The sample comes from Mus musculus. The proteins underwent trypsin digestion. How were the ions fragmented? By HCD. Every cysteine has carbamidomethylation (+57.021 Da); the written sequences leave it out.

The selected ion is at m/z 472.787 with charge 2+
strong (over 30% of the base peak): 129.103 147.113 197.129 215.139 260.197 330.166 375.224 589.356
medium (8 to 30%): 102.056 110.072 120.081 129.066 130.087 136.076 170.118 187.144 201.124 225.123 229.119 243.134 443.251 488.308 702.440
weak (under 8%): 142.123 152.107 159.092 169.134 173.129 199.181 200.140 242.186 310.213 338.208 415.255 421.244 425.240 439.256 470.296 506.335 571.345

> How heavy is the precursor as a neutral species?
Using (m/z − 1.00728) × 2, the mass is 943.559 Da.

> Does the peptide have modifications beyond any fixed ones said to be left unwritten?
None to report.

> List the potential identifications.
EILTIDLK
Estimated probability: 99%

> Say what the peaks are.
102.056 = a1+ | 129.103 = y1-H2O+ | 130.087 = y1-NH3+ | 147.113 = y1+ | 201.124 = internal ID-CO | 215.139 = a2+ | 225.123 = b2-H2O+ | 229.119 = internal ID | 242.186 = y2-H2O+ | 243.134 = b2+ | 260.197 = y2+ | 330.166 = internal TID | 338.208 = b3-H2O+ | 375.224 = y3+ | 439.256 = b4-H2O+ | 443.251 = internal LTID | 470.296 = y4-H2O+ | 488.308 = y4+ | 571.345 = y5-H2O+ | 589.356 = y5+ | 702.440 = y6+

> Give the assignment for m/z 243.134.
mz=243.134; ion=b2+; description=the first 2 residues (EI), charge 1+

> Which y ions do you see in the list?
y1, y2, y3, y4, y5 and y6.

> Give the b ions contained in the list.
b2.

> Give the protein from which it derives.
Sucrase-isomaltase, intestinal (Sis, F8VQM5), residues 1796 to 1803.